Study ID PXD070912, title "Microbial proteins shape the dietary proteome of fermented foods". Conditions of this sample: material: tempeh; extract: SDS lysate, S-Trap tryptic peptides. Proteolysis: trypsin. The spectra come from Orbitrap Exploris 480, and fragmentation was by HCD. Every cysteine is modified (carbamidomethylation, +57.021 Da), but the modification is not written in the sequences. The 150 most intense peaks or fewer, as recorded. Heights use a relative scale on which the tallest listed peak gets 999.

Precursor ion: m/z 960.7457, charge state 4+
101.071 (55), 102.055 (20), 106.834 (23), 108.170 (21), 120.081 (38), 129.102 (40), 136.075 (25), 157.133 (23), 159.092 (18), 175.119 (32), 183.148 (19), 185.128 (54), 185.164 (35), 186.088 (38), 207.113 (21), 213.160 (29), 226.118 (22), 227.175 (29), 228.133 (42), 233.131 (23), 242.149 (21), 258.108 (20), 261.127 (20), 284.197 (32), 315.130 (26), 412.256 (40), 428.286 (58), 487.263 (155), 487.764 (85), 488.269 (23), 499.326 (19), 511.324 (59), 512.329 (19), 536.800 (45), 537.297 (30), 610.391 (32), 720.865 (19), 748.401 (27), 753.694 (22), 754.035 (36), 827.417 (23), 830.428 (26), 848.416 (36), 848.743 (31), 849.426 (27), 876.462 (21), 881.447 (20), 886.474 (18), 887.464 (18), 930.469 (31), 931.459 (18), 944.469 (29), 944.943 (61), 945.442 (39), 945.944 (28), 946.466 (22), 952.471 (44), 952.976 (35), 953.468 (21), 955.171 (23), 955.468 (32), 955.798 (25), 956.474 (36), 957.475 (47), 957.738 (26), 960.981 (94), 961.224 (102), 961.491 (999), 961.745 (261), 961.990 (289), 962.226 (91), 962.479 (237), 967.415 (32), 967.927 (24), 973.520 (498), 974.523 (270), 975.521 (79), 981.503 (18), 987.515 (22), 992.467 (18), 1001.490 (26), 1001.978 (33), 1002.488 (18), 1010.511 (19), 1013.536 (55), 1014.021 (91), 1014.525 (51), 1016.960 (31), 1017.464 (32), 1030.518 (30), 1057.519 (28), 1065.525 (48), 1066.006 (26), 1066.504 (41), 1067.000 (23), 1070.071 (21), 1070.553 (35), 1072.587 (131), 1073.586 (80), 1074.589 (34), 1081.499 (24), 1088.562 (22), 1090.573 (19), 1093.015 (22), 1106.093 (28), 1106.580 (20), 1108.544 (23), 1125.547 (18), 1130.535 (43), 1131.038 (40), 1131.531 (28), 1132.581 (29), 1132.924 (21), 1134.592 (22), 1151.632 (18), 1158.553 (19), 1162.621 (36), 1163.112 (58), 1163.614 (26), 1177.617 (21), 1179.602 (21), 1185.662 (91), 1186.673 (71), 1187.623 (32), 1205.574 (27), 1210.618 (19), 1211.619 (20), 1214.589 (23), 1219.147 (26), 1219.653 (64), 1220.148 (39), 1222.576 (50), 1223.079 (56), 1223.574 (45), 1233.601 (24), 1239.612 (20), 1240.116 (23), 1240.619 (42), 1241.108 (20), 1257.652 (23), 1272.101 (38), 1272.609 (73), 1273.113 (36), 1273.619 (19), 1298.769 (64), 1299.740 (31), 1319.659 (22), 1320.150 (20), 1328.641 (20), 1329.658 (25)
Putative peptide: ALVQVVNCNGERVFDGELQEGQVLIVPQNFAVAAR - fairly high
Modified residues: only the fixed ones | Chemical formula: C168H271N49O52S | Monoisotopic mass: 3838.9788 Da | Error: -6.5 ppm | Intensity explained: 30% | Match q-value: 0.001 | Observed mass: 3838.954 Da
Fragment ions: 973.520 (y9), 974.523 (y9 iso1), 487.263 (y9 2+), 1072.587 (y10), 1185.662 (y11), 487.764 (y9 2+ iso1), 1073.586 (y10 iso1), 975.521 (y9 iso2), 1186.673 (y11 iso1), 1298.769 (y12), 511.324 (b5), 101.071 (Imm-Q), 185.128 (b2), 536.800 (y10 2+), 412.256 (b4), 120.081 (Imm-F), 1074.589 (y10 iso2), 284.197 (b3), 175.119 (y1), 610.391 (b6), 537.297 (y10 2+ iso1), 944.469 (b17 2+), 748.401 (y7), 315.130 (QEG internal), 488.269 (y9 2+ iso2), 157.133 (a2), 1319.659 (b24-NH3 2+), 1070.071 (y20 2+), 876.462 (y8), 242.149 (AVA internal), 102.055 (Imm-E), 1320.150 (b24-NH3 2+ iso1), 512.329 (b5 iso1), 992.467 (b18-NH3 2+)